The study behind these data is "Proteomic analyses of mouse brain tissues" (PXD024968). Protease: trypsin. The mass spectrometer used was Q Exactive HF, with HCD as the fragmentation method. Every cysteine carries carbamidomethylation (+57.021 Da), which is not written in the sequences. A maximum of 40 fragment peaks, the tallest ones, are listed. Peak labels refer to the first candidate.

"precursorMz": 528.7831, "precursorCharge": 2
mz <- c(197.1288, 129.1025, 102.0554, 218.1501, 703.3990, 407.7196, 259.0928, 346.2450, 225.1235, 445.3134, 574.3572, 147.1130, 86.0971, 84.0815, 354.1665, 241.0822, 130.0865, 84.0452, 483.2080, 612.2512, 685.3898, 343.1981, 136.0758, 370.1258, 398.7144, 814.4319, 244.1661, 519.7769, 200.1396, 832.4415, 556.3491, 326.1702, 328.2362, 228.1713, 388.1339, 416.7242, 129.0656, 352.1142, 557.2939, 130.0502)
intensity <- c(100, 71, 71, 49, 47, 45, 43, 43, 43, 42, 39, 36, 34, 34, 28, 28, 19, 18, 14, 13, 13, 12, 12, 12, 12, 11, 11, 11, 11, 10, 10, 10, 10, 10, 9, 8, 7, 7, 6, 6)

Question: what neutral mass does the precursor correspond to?
1055.552 Da, where the mass equals 2 times (m/z − 1.00728).

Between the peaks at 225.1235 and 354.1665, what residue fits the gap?
A difference of 129.0430 is observed; it matches glutamate (E), residue mass 129.0426.

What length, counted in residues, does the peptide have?
The peptide is 9 residues long.

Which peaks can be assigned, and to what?
147.1130 → y(1) +K
218.1501 → y(2) +A
346.2450 → y(3) +K
445.3134 → y(4) +V
574.3572 → y(5) +E
703.3990 → y(6) +E
832.4415 → y(7) +E
416.7242 → y(7)++
225.1235 → b(2) +[Gln->pyro-Glu]-QL
354.1665 → b(3) +E
483.2080 → b(4) +E
612.2512 → b(5) +E
129.1025 → y(1)-H2O
130.0865 → y(1)-NH3
200.1396 → y(2)-H2O
328.2362 → y(3)-H2O
556.3491 → y(5)-H2O
685.3898 → y(6)-H2O
343.1981 → y(6)-H2O++
814.4319 → y(7)-H2O
407.7196 → y(7)-H2O++
84.0452 → a(1)
197.1288 → a(2)
326.1702 → a(3)
519.7769 → prec-H2O++
228.1713 → int(VK)
241.0822 → int(EE-H2O)
259.0928 → int(EE)
370.1258 → int(EEE-H2O)
388.1339 → int(EEE)
84.0815 → imm(K-NH3)
86.0971 → imm(L/I)
102.0554 → imm(E)

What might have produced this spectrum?
[Gln->pyro-Glu]-QLEEEVKAK
Assignment confidence: 99%
Alternatives: none